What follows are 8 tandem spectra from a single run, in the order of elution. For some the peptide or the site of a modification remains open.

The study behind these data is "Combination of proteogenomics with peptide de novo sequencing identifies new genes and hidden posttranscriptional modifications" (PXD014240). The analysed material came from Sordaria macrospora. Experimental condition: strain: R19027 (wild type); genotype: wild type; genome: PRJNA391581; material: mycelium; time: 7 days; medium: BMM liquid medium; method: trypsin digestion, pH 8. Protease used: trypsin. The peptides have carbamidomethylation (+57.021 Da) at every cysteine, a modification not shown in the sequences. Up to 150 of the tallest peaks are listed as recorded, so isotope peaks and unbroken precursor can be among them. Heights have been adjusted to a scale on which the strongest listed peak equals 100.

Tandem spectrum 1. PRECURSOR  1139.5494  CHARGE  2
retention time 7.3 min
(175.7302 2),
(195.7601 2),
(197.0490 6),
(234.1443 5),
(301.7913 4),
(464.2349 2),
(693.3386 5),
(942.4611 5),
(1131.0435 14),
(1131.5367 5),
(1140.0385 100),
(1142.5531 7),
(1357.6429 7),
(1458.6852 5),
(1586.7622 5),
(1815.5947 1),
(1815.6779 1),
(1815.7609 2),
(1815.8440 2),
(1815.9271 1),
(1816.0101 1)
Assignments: 234.1443 is y2, 464.2349 is y4, 693.3386 is y6, 942.4611 is b10, 1131.0435 is precursor-NH3++, 1131.5367 is precursor-NH3++ isotope
Call: RVVGGSGEAEQASQTQTQTESK
Est. probability: 0.60
Measured neutral mass: 2277.084 Da

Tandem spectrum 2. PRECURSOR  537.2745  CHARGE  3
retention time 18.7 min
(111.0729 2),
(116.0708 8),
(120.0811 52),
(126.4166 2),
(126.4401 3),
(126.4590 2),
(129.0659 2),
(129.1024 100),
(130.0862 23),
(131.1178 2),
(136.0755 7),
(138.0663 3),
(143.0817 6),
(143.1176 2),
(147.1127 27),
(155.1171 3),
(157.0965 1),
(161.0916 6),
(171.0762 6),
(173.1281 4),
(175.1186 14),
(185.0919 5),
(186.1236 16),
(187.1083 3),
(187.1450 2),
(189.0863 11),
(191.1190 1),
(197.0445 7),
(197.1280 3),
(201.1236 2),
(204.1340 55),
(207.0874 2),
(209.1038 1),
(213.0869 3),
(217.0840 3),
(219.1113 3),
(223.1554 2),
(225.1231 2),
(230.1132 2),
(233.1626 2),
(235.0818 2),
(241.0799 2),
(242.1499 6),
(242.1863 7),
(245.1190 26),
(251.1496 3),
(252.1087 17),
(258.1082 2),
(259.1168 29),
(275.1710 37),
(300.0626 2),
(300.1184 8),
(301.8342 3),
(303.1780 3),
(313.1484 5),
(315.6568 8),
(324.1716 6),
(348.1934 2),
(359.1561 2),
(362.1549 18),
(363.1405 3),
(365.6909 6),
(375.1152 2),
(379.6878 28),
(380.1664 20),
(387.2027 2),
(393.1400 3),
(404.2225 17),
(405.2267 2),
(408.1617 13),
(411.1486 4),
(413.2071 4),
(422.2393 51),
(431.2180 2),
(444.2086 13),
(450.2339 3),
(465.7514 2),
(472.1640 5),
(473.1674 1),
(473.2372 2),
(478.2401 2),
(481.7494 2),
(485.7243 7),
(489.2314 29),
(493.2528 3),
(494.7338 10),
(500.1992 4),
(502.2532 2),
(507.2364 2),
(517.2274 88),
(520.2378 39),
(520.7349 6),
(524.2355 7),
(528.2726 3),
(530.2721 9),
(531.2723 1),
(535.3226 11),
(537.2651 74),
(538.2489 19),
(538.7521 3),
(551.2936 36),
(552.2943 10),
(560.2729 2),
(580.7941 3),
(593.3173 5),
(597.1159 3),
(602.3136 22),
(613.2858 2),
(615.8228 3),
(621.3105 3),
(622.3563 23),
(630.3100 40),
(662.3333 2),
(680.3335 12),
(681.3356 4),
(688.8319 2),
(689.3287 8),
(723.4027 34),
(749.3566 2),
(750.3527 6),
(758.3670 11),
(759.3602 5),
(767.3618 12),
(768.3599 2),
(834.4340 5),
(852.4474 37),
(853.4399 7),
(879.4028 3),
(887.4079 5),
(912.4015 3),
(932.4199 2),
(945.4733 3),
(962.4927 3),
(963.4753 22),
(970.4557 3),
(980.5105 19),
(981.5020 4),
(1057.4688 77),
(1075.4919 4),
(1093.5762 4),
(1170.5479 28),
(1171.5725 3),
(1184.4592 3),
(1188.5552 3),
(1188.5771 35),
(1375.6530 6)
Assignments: 120.0811 is imm. F, 129.0659 is internal AG, 129.1024 is y1-H2O, 130.0862 is y1-NH3, 147.1127 is y1, 161.0916 is internal TS-CO, 171.0762 is internal TS-H2O, 173.1281 is internal SI-CO, 186.1236 is y2-H2O, 187.1083 is y2-NH3, 189.0863 is internal TS, 191.1190 is internal FA-CO, 201.1236 is internal SI, 204.1340 is y2, 219.1113 is internal FA, 223.1554 is internal HL-CO, 230.1132 is internal QE-CO, 235.0818 is b2-NH3, 242.1499 is internal LQ, 251.1496 is internal HL, 252.1087 is b2, 258.1082 is internal QE, 259.1168 is b4++, 275.1710 is y3, 315.6568 is b5++, 348.1934 is internal SIF, 359.1561 is internal QET, 362.1549 is b3-H2O, 363.1405 is b3-NH3, 379.6878 is b6++, 380.1664 is b3, 422.2393 is y4, 444.2086 is b7++, 481.7494 is y9-H2O++, 485.7243 is b8-H2O++, 489.2314 is a4, 493.2528 is internal NQHL, 494.7338 is b8++, 500.1992 is b4-NH3, 517.2274 is b4, 535.3226 is y5, 602.3136 is a5, 613.2858 is b5-NH3, 615.8228 is y11++, 622.3563 is y6, 630.3100 is b5, 723.4027 is y7, 758.3670 is b6, 834.4340 is y8-H2O, 852.4474 is y8, 887.4079 is b7, 962.4927 is y9-H2O, 963.4753 is y9-NH3, 970.4557 is b8-H2O, 980.5105 is y9, 1057.4688 is b9-H2O, 1075.4919 is b9, 1093.5762 is y10, 1188.5771 is b10
Call: HNQHLQETSIFAGK
Est. probability: 0.99
Modifications: none
Backbone bonds with an ion: 12 of 13
Measured neutral mass: 1608.802 Da
Probable second peptide in the scan: LKPSNGDESEFTQR/3 at m/z 536.60, with 175.1186 is y1, 242.1863 is b2, 303.1780 is y2, 404.2225 is y3, 551.2936 is y4, 680.3335 is y5, 767.3618 is y6

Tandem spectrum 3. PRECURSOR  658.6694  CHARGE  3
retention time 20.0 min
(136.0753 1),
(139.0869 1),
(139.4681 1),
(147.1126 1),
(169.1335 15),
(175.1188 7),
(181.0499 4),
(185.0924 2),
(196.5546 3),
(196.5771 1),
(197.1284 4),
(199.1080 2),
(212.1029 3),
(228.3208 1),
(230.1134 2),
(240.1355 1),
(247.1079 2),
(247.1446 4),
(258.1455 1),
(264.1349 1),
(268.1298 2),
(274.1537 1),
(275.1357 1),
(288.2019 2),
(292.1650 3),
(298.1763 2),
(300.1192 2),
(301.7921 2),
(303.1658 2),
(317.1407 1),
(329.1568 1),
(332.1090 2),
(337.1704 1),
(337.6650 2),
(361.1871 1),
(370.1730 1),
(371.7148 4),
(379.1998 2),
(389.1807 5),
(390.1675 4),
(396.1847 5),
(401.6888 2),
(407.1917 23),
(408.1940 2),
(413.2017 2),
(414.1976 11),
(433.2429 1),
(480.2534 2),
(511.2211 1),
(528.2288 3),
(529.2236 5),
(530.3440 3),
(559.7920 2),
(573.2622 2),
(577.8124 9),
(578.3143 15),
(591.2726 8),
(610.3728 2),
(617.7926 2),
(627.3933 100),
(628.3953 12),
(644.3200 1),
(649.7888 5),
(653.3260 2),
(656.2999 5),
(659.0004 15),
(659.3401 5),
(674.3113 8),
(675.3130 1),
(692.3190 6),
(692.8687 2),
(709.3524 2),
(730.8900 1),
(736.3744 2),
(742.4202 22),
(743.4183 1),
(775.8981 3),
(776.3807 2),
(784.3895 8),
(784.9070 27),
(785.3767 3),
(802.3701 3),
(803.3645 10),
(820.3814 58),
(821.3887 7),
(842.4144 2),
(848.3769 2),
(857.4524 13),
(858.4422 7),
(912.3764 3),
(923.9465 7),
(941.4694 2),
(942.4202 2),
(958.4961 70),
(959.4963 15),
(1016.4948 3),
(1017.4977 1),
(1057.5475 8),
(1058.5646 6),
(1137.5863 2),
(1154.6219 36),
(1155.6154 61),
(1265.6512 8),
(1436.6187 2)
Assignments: 136.0753 is imm. Y, 169.1335 is internal PV-CO, 175.1188 is y1, 185.0924 is internal PS, 197.1284 is internal PV, 212.1029 is internal PN, 230.1134 is internal TQ, 274.1537 is b2-H2O, 275.1357 is b2-NH3, 288.2019 is y2, 292.1650 is b2, 298.1763 is internal PVT, 300.1192 is internal DPS, 332.1090 is internal TDD, 337.6650 is b6-H2O++, 371.7148 is y6++, 379.1998 is a3, 389.1807 is b3-H2O, 390.1675 is b3-NH3, 401.6888 is b7-H2O++, 407.1917 is b3, 408.1940 is b3 isotope, 413.2017 is internal PVTD, 414.1976 is internal PSTQ, 528.2288 is internal PVTDD, 530.3440 is y4, 573.2622 is b5-H2O, 577.8124 is y10++, 591.2726 is b5, 610.3728 is y5-NH3, 627.3933 is y5, 628.3953 is y5 isotope, 674.3113 is b12++, 692.3190 is b6, 742.4202 is y6, 743.4183 is y6 isotope, 775.8981 is y14-NH3++, 802.3701 is b7-H2O, 803.3645 is b7-NH3, 820.3814 is b7, 821.3887 is b7 isotope, 857.4524 is y7, 941.4694 is y8-NH3, 958.4961 is y8, 959.4963 is y8 isotope, 1016.4948 is b9, 1017.4977 is b9 isotope, 1057.5475 is y9, 1137.5863 is y10-NH3, 1154.6219 is y10, 1265.6512 is y11-NH3
Call: KYDPSTQPVTDDPNKIR
Est. probability: 0.99
Modifications: none
Backbone bonds with an ion: 13 of 16
Measured neutral mass: 1972.986 Da

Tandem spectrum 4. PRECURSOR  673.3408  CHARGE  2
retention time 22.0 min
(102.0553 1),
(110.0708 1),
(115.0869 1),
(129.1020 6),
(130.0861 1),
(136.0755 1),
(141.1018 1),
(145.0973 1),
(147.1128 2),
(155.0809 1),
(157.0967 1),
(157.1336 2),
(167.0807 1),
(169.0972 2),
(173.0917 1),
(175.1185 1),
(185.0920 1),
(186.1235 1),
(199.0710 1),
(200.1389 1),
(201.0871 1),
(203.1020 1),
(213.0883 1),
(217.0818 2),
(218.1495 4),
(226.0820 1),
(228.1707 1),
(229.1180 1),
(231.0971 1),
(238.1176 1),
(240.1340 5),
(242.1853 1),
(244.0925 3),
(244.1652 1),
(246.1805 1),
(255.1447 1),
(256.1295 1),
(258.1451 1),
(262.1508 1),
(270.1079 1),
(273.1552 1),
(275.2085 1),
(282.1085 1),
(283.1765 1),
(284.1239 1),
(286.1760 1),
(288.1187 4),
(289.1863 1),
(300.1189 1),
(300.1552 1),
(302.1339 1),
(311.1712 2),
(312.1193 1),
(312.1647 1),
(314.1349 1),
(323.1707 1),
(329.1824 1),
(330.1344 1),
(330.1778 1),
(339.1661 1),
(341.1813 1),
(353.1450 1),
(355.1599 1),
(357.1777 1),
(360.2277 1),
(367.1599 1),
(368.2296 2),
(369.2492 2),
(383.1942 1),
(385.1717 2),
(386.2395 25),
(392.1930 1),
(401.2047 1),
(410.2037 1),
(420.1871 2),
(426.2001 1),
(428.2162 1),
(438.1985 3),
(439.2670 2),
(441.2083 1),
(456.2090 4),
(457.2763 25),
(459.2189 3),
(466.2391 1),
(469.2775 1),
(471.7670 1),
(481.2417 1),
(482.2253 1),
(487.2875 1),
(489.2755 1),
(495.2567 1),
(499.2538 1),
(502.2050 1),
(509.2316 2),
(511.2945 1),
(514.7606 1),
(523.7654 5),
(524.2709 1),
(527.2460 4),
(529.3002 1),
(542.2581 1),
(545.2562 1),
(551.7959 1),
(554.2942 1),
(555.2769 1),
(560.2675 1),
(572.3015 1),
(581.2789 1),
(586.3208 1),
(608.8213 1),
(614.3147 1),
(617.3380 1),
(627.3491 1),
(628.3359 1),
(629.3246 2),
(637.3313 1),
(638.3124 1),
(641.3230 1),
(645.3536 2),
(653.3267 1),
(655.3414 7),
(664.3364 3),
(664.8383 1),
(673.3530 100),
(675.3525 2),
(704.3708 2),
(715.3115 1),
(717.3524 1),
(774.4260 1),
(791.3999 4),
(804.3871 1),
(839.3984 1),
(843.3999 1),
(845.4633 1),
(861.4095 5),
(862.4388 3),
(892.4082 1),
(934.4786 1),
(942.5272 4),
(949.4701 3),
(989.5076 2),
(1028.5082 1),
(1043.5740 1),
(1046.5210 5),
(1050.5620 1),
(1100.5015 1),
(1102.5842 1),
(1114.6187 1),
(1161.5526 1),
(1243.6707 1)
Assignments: 102.0553 is a1, 129.1020 is y1-H2O, 130.0861 is y1-NH3, 147.1128 is y1, 226.0820 is b2-H2O, 228.1707 is y2-H2O, 244.0925 is b2, 246.1805 is y2, 329.1824 is a3, 339.1661 is b3-H2O, 357.1777 is b3, 360.2277 is y3, 489.2755 is y4, 495.2567 is y8++, 551.7959 is y9++, 608.8213 is y10++, 653.3267 is b6-H2O, 664.3364 is precursor-H2O++, 664.8383 is precursor-H2O++ isotope, 675.3525 is y5, 804.3871 is y6, 839.3984 is b7-H2O, 843.3999 is y7-H2O, 861.4095 is y7, 989.5076 is y8, 1100.5015 is b9, 1102.5842 is y9
Call: ENLKGEWENVK
Est. probability: 0.90
Modifications: none
Backbone bonds with an ion: 10 of 10
Measured neutral mass: 1344.667 Da

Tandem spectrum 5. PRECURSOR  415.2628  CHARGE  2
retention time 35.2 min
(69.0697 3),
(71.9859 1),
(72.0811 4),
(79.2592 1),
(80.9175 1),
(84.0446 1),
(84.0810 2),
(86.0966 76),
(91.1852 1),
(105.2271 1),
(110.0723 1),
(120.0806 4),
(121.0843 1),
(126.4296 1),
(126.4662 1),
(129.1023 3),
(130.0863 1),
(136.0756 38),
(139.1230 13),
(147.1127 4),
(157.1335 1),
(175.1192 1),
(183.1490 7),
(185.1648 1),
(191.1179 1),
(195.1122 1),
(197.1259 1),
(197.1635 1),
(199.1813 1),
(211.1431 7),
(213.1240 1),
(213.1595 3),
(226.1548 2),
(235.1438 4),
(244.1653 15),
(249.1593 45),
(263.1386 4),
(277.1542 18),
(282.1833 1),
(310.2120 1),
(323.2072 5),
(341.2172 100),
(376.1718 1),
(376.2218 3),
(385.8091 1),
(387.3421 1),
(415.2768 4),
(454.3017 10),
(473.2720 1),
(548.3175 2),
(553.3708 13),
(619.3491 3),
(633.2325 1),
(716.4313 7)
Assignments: 72.0811 is imm. V, 84.0810 is imm. K-NH3, 86.0966 is imm. L/I, 129.1023 is y1-H2O, 130.0863 is y1-NH3, 136.0756 is imm. Y, 147.1127 is y1, 183.1490 is internal LP-CO, 185.1648 is internal VL-CO, 195.1122 is internal PP, 211.1431 is internal LP, 213.1595 is internal VL, 226.1548 is y2-H2O, 235.1438 is internal YV-CO, 244.1653 is y2, 249.1593 is a2, 263.1386 is internal YV, 277.1542 is b2, 310.2120 is internal VLP, 323.2072 is y3-H2O, 341.2172 is y3, 376.2218 is b3, 454.3017 is y4, 473.2720 is internal YVLP, 553.3708 is y5, 716.4313 is y6
Call: IYVLPPK
Est. probability: 0.99
Modifications: none
Backbone bonds with an ion: 6 of 6
Measured neutral mass: 828.511 Da

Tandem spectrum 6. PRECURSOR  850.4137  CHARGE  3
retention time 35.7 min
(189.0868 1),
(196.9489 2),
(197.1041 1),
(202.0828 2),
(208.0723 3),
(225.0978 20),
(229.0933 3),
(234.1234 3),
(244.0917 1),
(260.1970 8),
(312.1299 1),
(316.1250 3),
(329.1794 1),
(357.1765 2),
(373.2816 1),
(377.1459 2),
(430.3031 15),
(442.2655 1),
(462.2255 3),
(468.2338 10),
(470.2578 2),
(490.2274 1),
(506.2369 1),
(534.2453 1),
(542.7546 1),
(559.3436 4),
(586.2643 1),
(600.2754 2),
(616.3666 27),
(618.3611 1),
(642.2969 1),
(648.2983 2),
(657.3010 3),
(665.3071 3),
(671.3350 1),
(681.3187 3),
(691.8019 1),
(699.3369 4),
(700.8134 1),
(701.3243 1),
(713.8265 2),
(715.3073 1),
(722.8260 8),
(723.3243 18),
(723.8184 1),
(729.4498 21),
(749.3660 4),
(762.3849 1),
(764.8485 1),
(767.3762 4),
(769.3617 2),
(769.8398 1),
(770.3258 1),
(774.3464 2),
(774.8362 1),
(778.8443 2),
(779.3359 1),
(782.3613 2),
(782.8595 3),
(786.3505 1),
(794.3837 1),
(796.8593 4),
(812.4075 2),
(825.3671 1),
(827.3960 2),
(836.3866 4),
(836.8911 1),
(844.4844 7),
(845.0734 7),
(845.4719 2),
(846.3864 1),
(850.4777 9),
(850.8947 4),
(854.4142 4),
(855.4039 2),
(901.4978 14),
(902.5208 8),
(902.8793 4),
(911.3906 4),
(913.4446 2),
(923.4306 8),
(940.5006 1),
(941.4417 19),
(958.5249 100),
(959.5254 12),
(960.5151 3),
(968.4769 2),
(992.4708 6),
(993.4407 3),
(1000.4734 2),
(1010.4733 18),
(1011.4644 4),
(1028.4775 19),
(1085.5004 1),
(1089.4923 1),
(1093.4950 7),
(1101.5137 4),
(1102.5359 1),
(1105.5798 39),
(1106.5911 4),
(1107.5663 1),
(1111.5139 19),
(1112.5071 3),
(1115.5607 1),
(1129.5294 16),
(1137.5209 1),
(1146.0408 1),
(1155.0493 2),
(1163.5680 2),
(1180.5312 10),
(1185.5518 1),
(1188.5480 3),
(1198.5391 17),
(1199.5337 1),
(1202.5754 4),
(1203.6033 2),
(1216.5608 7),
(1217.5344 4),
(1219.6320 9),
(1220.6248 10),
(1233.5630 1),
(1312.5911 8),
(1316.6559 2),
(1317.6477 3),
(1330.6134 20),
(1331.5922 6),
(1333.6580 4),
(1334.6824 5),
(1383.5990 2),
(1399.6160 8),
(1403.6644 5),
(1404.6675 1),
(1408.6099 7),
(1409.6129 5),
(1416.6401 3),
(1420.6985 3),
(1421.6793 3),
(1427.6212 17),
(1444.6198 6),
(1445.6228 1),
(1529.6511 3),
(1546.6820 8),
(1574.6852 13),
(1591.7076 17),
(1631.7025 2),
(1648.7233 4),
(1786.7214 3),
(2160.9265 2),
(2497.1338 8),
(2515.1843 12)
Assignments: 189.0868 is internal TS, 197.1041 is a2, 202.0828 is internal SN, 225.0978 is b2, 229.0933 is internal NN, 244.0917 is internal GEG, 260.1970 is y2, 312.1299 is b3, 316.1250 is internal SNN, 357.1765 is internal IGEG, 373.2816 is y3, 377.1459 is internal FGGD, 430.3031 is y4, 462.2255 is b9-H2O++, 468.2338 is b4, 506.2369 is b10-NH3++, 559.3436 is y5, 600.2754 is b12-NH3++, 616.3666 is y6, 657.3010 is b13-NH3++, 713.8265 is b14-H2O++, 722.8260 is b14++, 729.4498 is y7, 749.3660 is b7-H2O, 767.3762 is b7, 836.3866 is b8-H2O, 844.4844 is y8, 854.4142 is b8, 901.4978 is y9, 913.4446 is a9, 923.4306 is b9-H2O, 940.5006 is y10-H2O, 941.4417 is b9, 958.5249 is y10, 959.5254 is y10 isotope, 1010.4733 is b10-H2O, 1011.4644 is b10-NH3, 1028.4775 is b10, 1105.5798 is y11, 1106.5911 is y11 isotope, 1111.5139 is b11-H2O, 1129.5294 is b11, 1198.5391 is b12-H2O, 1199.5337 is b12-H2O isotope, 1216.5608 is b12, 1219.6320 is y12, 1220.6248 is y12 isotope, 1312.5911 is b13-H2O, 1316.6559 is y13-NH3, 1317.6477 is y13-NH3 isotope, 1330.6134 is b13, 1333.6580 is y13, 1403.6644 is y14-NH3, 1404.6675 is y14-NH3 isotope, 1416.6401 is a14, 1420.6985 is y14, 1427.6212 is b14-NH3, 1444.6198 is b14, 1445.6228 is b14 isotope, 1574.6852 is b15-NH3, 1591.7076 is b15, 1631.7025 is b16-NH3, 1648.7233 is b16
Call: SHSRPTTSSSTSNNFGGDIGEGLIK
Est. probability: 0.99
Modifications: none
Backbone bonds with an ion: 20 of 24
Measured neutral mass: 2548.219 Da

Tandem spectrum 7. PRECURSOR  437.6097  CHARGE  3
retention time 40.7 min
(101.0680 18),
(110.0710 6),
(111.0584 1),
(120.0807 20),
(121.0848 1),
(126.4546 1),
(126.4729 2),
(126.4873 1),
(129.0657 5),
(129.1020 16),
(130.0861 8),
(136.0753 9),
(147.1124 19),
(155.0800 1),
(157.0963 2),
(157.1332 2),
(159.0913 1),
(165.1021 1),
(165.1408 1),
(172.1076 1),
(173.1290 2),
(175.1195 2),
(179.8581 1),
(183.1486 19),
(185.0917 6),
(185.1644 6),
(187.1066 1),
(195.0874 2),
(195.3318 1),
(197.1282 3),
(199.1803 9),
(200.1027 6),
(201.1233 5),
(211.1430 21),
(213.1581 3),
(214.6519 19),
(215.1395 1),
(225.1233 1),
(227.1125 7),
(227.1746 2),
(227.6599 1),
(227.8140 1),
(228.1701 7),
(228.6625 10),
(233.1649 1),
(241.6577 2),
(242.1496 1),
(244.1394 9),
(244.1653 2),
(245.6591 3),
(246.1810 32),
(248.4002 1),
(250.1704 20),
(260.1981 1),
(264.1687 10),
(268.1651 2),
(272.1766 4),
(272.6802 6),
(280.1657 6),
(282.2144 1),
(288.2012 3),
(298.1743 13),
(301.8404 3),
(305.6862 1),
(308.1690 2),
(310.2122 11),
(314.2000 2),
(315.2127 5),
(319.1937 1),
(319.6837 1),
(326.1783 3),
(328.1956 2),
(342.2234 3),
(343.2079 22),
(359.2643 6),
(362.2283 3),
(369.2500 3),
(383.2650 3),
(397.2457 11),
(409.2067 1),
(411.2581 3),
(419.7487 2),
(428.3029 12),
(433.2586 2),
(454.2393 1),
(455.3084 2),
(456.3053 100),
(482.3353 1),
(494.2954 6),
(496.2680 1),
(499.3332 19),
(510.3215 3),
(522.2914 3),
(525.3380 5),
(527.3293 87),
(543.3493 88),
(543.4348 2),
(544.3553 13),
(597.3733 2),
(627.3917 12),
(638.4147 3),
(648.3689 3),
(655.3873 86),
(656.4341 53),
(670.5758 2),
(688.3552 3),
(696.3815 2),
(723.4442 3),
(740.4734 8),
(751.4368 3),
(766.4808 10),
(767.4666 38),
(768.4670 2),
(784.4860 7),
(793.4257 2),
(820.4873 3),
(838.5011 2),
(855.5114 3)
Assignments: 129.1020 is y1-H2O, 130.0861 is y1-NH3, 147.1124 is y1, 157.0963 is internal SP-CO, 172.1076 is b3++, 173.1290 is internal LS-CO, 183.1486 is internal PI-CO, 185.0917 is internal SP, 185.1644 is internal VL-CO, 200.1027 is internal AQ, 201.1233 is internal LS, 211.1430 is internal PI, 213.1581 is internal VL, 227.1125 is b2-NH3, 228.1701 is y2-H2O, 228.6625 is y4++, 242.1496 is internal QL, 244.1394 is b2, 246.1810 is y2, 264.1687 is b5++, 272.1766 is y5++, 280.1657 is internal LSP-H2O, 298.1743 is internal LSP, 310.2122 is internal PIV, 315.2127 is a3, 319.1937 is b6-H2O++, 319.6837 is b6-NH3++, 326.1783 is b3-NH3, 328.1956 is b6++, 343.2079 is b3, 359.2643 is y3, 397.2457 is internal SPIV, 411.2581 is internal LSPI, 499.3332 is a5, 525.3380 is y5-H2O, 527.3293 is b5, 543.3493 is y5, 544.3553 is y5 isotope, 627.3917 is a6, 655.3873 is b6, 656.4341 is y6, 766.4808 is y7-H2O, 767.4666 is y7-NH3, 768.4670 is y7-NH3 isotope, 784.4860 is y7, 838.5011 is y8-NH3
Call: SRVLAQLSPIVK
Est. probability: 0.99
Modifications: none
Backbone bonds with an ion: 9 of 11
Measured neutral mass: 1309.807 Da

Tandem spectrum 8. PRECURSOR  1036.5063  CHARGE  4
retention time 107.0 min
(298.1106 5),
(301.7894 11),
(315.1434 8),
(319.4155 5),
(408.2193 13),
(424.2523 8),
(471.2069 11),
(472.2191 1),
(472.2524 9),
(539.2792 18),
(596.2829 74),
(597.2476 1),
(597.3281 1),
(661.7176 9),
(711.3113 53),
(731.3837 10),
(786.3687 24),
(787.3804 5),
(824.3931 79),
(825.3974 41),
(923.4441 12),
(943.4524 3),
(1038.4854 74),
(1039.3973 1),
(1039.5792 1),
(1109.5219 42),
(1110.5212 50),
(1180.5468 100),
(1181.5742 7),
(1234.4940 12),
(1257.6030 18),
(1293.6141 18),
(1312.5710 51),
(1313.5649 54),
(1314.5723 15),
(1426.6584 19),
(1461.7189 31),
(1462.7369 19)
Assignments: 315.1434 is b2, 408.2193 is y4, 424.2523 is internal PALAA, 472.2524 is internal FVQP, 539.2792 is internal PALAAD, 596.2829 is y6, 711.3113 is y7, 786.3687 is b7, 824.3931 is y8, 825.3974 is y8 isotope, 923.4441 is y9, 1038.4854 is y10, 1109.5219 is y11, 1110.5212 is y11 isotope, 1180.5468 is y12, 1257.6030 is b11, 1461.7189 is y15
Call: WQSSPSILTQELPSNAGCHVDFVQPALAADVIDGMFGGK
Est. probability: 0.90
Modifications: only the fixed ones
Backbone bonds with an ion: 12 of 38
Measured neutral mass: 4141.996 Da